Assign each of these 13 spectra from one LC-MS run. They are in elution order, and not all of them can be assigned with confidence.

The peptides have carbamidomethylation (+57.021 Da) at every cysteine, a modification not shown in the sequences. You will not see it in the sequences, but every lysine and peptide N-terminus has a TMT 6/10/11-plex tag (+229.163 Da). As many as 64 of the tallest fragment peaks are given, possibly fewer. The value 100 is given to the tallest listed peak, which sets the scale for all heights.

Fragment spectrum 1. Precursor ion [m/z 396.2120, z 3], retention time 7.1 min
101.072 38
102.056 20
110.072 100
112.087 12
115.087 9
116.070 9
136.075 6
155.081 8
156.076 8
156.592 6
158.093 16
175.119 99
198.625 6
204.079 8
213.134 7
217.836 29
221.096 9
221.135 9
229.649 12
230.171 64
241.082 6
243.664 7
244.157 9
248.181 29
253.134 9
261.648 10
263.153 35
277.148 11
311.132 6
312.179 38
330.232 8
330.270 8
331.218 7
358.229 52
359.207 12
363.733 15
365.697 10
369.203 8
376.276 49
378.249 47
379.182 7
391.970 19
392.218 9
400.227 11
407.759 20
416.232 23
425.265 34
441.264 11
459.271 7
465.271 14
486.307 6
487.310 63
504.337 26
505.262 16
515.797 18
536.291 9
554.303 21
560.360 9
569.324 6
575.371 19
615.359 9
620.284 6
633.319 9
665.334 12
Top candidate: QM(+15.99)QEIHR
Probability correct: 0.99
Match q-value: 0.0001
Residues whose order the peaks leave open: none
Marked peaks: 101.072 (imm(Q)), 102.056 (imm(E)), 110.072 (imm(H)), 112.087 (imm(R-NH3)), 156.592 (y2 2+), 158.093 (y1-NH3), 175.119 (y1), 213.134 (y3 2+), 230.171 (tag ion), 312.179 (y2), 330.232 (a1), 358.229 (b1), 425.265 (y3), 441.264 (b2-CH4SO), 505.262 (b2), 536.291 (y4-H2O), 554.303 (y4), 569.324 (b3-CH4SO), 633.319 (b3), 665.334 (y5-NH3)

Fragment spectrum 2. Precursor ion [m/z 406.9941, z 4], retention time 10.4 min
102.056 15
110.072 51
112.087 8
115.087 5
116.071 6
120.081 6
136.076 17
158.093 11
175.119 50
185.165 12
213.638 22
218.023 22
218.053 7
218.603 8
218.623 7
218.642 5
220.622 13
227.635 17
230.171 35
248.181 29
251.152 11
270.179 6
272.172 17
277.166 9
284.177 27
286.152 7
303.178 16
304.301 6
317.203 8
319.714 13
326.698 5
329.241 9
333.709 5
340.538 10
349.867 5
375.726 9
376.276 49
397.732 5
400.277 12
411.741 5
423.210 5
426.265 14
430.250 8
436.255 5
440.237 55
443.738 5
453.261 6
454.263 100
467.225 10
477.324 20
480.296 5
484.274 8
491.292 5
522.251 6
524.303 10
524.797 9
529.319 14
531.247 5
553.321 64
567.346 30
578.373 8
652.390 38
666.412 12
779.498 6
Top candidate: VAEHRPQTTK
Probability correct: 0.99
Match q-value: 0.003
Residues whose order the peaks leave open: P6-Q7
Marked peaks: 102.056 (imm(E)), 110.072 (imm(H)), 112.087 (imm(R-NH3)), 230.171 (tag ion), 329.241 (b1), 349.867 (b7 3+), 376.276 (y1), 400.277 (b2), 411.741 (b5 2+), 477.324 (y2), 480.296 (y6 2+), 524.303 (b7 2+), 529.319 (b3), 578.373 (y3)
Likely co-fragmented peptide: SHLVIHQR (3+), giving 175.119 (y1), 303.178 (y2), 440.237 (y3), 454.263 (b2), 553.321 (y4), 567.346 (b3), 652.390 (y5), 666.412 (b4), 779.498 (b5)

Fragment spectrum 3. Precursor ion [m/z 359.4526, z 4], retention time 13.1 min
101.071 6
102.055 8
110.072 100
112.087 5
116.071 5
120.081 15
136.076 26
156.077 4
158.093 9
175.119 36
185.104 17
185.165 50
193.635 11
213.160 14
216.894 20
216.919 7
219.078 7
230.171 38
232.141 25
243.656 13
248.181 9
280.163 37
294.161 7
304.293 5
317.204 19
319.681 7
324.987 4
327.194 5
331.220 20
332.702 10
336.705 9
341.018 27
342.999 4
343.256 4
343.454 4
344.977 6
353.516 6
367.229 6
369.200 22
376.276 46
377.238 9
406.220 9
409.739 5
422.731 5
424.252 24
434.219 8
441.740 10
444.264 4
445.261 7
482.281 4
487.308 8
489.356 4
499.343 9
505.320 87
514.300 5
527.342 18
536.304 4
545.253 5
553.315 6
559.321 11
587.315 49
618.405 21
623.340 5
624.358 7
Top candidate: SPLHM(+15.99)AAIHGR
Probability correct: 0.50
Alternative assignments: SPLHM(+15.99)AALHGR (confidence 0.50)
The I/L forms fit the peaks equally well.
Marked peaks for the leading candidate: 110.072 (imm(H)), 112.087 (imm(R-NH3)), 158.093 (y1-NH3), 175.119 (y1), 185.104 (y3 2+), 230.171 (tag ion), 232.141 (y2), 317.204 (b1), 332.702 (b4 2+), 343.454 (parent-CH4SO 4+), 369.200 (y3), 406.220 (b5 2+), 441.740 (b6 2+), 482.281 (y4), 499.343 (a3), 527.342 (b3), 536.304 (y5-NH3), 553.315 (y5), 624.358 (y6)

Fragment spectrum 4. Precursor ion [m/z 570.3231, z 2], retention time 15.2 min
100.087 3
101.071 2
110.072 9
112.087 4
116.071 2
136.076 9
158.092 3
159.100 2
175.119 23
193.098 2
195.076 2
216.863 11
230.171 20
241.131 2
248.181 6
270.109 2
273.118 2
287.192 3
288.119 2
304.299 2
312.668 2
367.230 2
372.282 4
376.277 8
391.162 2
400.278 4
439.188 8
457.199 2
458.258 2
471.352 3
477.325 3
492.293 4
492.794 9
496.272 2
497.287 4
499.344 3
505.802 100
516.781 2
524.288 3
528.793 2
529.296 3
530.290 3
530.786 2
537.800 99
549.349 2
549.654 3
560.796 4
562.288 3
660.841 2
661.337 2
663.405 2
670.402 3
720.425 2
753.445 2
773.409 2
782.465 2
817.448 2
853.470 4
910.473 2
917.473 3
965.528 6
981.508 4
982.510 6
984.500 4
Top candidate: HEQLLDR
Probability correct: 0.60
Alternative assignments: HELENLR (confidence 0.15)
Another sequence also explains some of the peaks.
Marked peaks for the leading candidate: 101.071 (imm(Q)), 110.072 (imm(H)), 112.087 (imm(R-NH3)), 158.092 (y1-NH3), 175.119 (y1), 230.171 (tag ion), 273.118 (y2-NH3), 367.230 (b1), 496.272 (b2), 773.409 (y6), 965.528 (b6)

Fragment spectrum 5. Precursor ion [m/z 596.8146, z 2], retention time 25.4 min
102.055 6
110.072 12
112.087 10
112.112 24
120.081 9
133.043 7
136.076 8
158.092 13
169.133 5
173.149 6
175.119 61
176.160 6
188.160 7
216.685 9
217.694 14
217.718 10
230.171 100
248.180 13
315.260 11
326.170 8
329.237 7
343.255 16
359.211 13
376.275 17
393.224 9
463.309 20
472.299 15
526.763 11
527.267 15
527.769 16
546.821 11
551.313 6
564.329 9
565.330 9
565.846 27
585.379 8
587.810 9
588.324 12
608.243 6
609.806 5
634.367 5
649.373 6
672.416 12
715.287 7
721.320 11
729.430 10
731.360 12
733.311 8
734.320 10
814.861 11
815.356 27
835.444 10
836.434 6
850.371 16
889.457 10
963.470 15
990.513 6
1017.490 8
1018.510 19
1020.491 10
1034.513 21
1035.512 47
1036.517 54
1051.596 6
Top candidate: IELSGCER
Probability correct: 0.99
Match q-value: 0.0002
Residues whose order the peaks leave open: none
Marked peaks: 102.055 (imm(E)), 112.087 (imm(R-NH3)), 133.043 (imm(C(cam))), 158.092 (y1-NH3), 175.119 (y1), 230.171 (tag ion), 315.260 (a1), 343.255 (b1), 472.299 (b2), 585.379 (b3), 587.810 (parent-H2O 2+), 608.243 (y5), 672.416 (b4), 721.320 (y6), 729.430 (b5), 850.371 (y7), 889.457 (b6), 990.513 (a7), 1018.510 (b7)

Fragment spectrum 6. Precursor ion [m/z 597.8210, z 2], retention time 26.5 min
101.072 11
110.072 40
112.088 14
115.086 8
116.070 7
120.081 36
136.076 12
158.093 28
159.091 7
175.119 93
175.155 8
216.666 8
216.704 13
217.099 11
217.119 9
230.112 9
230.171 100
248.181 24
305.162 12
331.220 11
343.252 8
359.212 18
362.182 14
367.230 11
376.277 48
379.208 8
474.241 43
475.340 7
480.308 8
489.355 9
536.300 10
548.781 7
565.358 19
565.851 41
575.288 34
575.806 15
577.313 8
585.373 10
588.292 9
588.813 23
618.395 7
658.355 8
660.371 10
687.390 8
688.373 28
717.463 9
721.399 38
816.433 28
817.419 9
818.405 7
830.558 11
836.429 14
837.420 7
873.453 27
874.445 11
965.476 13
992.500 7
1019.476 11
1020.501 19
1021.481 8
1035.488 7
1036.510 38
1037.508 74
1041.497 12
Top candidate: EDTIQGFR
Probability correct: 0.99
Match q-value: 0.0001
Residues whose order the peaks leave open: none
Marked peaks: 101.072 (imm(Q)), 112.088 (imm(R-NH3)), 120.081 (imm(F)), 158.093 (y1-NH3), 175.119 (y1), 230.171 (tag ion), 305.162 (y2-NH3), 331.220 (a1), 359.212 (b1), 362.182 (y3-NH3), 379.208 (y3), 474.241 (b2), 575.288 (b3), 588.813 (parent-H2O 2+), 688.373 (b4), 721.399 (y6), 816.433 (b5), 836.429 (y7), 873.453 (b6)

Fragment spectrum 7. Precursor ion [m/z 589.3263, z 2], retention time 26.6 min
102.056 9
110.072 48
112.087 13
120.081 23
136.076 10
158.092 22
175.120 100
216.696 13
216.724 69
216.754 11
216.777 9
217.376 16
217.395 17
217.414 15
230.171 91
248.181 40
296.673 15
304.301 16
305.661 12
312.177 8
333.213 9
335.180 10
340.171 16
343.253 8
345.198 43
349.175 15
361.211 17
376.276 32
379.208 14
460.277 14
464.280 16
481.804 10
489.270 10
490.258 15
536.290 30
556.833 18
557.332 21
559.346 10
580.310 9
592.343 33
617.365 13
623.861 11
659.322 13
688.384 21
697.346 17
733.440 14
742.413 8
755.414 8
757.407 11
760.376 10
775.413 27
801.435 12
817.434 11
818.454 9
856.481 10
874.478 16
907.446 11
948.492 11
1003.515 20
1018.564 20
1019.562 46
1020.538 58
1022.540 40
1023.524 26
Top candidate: MVVESVER
Probability correct: 0.99
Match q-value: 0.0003
Residues whose order the peaks leave open: none
Marked peaks: 102.056 (imm(E)), 112.087 (imm(R-NH3)), 158.092 (y1-NH3), 175.120 (y1), 230.171 (tag ion), 333.213 (a1), 361.211 (b1), 460.277 (b2), 490.258 (y4), 559.346 (b3), 580.310 (parent-H2O 2+), 688.384 (b4), 757.407 (b5-H2O), 775.413 (b5), 817.434 (y7), 856.481 (b6-H2O), 874.478 (b6), 1003.515 (b7)

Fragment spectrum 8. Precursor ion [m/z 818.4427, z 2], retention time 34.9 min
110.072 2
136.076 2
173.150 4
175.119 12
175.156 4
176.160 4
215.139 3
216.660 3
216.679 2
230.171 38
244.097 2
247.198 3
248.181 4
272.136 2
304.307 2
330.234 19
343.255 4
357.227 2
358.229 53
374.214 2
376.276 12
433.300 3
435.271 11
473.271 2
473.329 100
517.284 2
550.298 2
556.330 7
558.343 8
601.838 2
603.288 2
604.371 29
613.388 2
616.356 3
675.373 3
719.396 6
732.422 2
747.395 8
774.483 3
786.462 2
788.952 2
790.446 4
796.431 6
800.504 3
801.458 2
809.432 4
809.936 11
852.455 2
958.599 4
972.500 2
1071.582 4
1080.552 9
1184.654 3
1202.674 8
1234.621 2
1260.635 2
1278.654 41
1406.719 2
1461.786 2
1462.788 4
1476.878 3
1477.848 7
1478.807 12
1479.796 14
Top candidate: QPTPMSTVLYNR
Probability correct: 0.99
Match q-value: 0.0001
Residues whose order the peaks leave open: P2-T3, P4-M5, S6-T7, Y10-N11
Marked peaks: 136.076 (imm(Y)), 175.119 (y1), 230.171 (tag ion), 272.136 (y2-NH3), 330.234 (a1), 358.229 (b1), 374.214 (y6-H2O 2+), 556.330 (b3), 809.432 (parent-H2O 2+), 809.936 (parent-NH3 2+), 852.455 (y7), 972.500 (b7), 1071.582 (b8), 1080.552 (y9), 1184.654 (b9), 1260.635 (y11-H2O), 1278.654 (y11)

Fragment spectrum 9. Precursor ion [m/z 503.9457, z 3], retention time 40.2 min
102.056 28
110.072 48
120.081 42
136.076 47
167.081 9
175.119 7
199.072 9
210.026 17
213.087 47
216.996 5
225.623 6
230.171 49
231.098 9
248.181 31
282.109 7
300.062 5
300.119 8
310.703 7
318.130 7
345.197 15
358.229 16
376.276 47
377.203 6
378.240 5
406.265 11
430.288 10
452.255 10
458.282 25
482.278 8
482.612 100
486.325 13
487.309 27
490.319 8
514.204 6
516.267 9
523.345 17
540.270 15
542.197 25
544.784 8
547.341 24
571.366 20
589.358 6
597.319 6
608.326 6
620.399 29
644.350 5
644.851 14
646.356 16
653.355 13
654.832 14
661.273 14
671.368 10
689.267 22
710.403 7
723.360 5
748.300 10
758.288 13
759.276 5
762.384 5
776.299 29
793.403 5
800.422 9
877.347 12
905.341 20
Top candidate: M(+15.99)YLFYGNK
Probability correct: 0.99
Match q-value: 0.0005
Residues whose order the peaks leave open: none
Marked peaks: 120.081 (imm(F)), 136.076 (imm(Y)), 230.171 (tag ion), 376.276 (y1), 377.203 (b1), 482.612 (parent-CH4SO 3+), 490.319 (y2), 540.270 (b2), 547.341 (y3), 589.358 (b3-CH4SO), 653.355 (b3), 710.403 (y4), 800.422 (b4)

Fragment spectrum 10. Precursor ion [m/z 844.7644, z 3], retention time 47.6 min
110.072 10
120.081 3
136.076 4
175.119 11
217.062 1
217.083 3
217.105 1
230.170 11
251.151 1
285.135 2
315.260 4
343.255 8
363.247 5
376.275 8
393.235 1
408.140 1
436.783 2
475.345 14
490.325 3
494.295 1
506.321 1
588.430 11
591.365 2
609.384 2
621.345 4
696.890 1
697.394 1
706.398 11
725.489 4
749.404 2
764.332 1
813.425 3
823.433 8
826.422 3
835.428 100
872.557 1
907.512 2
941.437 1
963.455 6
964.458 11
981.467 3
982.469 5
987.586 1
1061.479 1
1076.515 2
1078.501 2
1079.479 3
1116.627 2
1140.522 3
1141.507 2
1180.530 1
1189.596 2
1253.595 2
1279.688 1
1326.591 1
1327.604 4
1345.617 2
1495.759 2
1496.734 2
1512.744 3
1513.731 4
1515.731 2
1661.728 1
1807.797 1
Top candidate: YLDQM(+15.99)EDLYEDFHIVK
Probability correct: 0.99
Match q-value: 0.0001
Residues whose order the peaks leave open: M5-D7
Marked peaks: 110.072 (imm(H)), 120.081 (imm(F)), 136.076 (imm(Y)), 230.170 (tag ion), 363.247 (y4 2+), 376.275 (y1), 393.235 (b1), 408.140 (int YED), 436.783 (y5 2+), 475.345 (y2), 494.295 (y6 2+), 506.321 (b2), 588.430 (y3), 621.345 (b3), 696.890 (y9 2+), 697.394 (y9 2+ M+1), 725.489 (y4), 749.404 (b4), 823.433 (parent-CH4SO 3+), 872.557 (y5), 987.586 (y6), 1076.515 (b7-CH4SO), 1116.627 (y7), 1189.596 (b8-CH4SO), 1253.595 (b8), 1279.688 (y8), 1807.797 (b12)

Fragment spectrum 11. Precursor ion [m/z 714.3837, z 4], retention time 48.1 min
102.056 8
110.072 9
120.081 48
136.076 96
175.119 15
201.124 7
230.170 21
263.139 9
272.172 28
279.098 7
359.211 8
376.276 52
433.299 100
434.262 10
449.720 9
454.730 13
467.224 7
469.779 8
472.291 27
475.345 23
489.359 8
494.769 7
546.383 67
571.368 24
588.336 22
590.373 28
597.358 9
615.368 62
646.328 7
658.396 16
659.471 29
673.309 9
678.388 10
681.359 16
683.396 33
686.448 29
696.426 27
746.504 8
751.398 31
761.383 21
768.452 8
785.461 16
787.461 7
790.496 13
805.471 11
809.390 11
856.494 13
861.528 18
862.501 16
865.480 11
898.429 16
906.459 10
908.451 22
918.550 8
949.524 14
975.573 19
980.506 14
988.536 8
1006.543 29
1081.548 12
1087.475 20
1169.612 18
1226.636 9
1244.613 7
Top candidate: AQMSNFLASTTNQQEIASLDVK
Probability correct: 0.90
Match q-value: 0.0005
Residues whose order the peaks leave open: A1-N5, L7-I16, S18-L19
Marked peaks: 102.056 (imm(E)), 120.081 (imm(F)), 230.170 (tag ion), 376.276 (y1), 475.345 (y2), 590.373 (y3), 761.383 (b5), 790.496 (y5), 861.528 (y6), 908.451 (b6)
Likely co-fragmented peptide: GFPGYM(+15.99)YTDLATIYER (3+), giving 175.119 (y1), 434.262 (b2), 467.224 (y3), 588.336 (b4), 681.359 (y5), 751.398 (b5), 865.480 (y7), 898.429 (b6), 980.506 (y8), 1081.548 (y9), 1244.613 (y10)

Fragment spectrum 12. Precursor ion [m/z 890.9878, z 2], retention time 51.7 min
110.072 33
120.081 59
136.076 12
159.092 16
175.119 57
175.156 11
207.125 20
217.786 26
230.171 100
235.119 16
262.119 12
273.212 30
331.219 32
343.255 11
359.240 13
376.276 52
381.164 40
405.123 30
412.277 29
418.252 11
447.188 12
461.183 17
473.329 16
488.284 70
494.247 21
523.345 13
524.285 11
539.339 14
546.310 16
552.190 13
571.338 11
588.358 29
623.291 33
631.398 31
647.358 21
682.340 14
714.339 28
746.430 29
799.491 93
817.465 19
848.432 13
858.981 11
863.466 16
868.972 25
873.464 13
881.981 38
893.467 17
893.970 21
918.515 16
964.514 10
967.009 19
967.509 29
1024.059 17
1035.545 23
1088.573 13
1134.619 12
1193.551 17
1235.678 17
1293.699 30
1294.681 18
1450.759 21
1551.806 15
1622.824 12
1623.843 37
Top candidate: TSQTVATFLDELAR
Probability correct: 0.99
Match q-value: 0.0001
Residues whose order the peaks leave open: F8-D10, L12-A13
Marked peaks: 120.081 (imm(F)), 175.119 (y1), 230.171 (tag ion), 331.219 (b1), 359.240 (y3), 418.252 (b2), 488.284 (y4), 546.310 (b3), 647.358 (b4), 746.430 (b5), 817.465 (b6), 863.466 (y7), 881.981 (parent-H2O 2+), 918.515 (b7), 964.514 (y8), 1035.545 (y9), 1134.619 (y10), 1235.678 (y11), 1293.699 (b10), 1450.759 (y13)

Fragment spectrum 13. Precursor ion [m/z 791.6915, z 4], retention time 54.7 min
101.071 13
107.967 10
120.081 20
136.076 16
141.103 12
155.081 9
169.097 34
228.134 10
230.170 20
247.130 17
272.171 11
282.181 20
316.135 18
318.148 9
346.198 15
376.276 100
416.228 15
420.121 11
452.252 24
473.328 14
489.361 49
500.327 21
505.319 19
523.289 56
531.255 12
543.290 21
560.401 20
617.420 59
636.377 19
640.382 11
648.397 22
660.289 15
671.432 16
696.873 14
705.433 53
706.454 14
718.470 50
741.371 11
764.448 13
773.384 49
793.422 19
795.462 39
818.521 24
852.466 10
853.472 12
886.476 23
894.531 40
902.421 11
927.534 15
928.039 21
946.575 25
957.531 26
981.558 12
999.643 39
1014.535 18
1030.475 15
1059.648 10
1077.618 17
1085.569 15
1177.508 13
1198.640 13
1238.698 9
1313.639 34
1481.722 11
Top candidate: VVGYFVSGCDPAIM(+15.99)GIGPVPAITGALK
Probability correct: 0.90
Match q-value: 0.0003
Residues whose order the peaks leave open: V1-Y4, G8-D10, P11-A12, I13-V19, P20-I22
Marked peaks: 120.081 (imm(F)), 136.076 (imm(Y)), 228.134 (int GIG), 230.170 (tag ion), 282.181 (int PAI), 318.148 (int IM(+15.99)G), 376.276 (y1), 420.121 (int SGCD), 489.361 (y2), 500.327 (y8 2+), 560.401 (y3), 617.420 (y4), 648.397 (b4), 718.470 (y5), 795.462 (b5), 894.531 (b6), 981.558 (b7), 999.643 (y8), 1313.639 (b10), 1481.722 (b12)
Likely co-fragmented peptide: DLEEGIQALM(+15.99)QELEDGSPR (3+), giving 272.171 (y2), 416.228 (y4), 531.255 (y5), 773.384 (b5), 886.476 (b6), 902.421 (y8), 1014.535 (b7), 1085.569 (b8)

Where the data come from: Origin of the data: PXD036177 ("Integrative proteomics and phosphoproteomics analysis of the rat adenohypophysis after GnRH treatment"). The specimen is from Rattus norvegicus. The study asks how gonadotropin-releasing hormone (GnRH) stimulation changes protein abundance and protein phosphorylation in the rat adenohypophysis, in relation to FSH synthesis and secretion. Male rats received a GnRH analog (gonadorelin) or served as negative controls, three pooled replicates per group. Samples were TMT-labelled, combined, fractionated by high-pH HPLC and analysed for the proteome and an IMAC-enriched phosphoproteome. Experimental condition: material: adenohypophysis; multiplexed conditions: negative control and GnRH (gonadorelin) treated. Enzymatic digestion was performed using trypsin. Data were collected with HCD fragmentation on Q Exactive HF.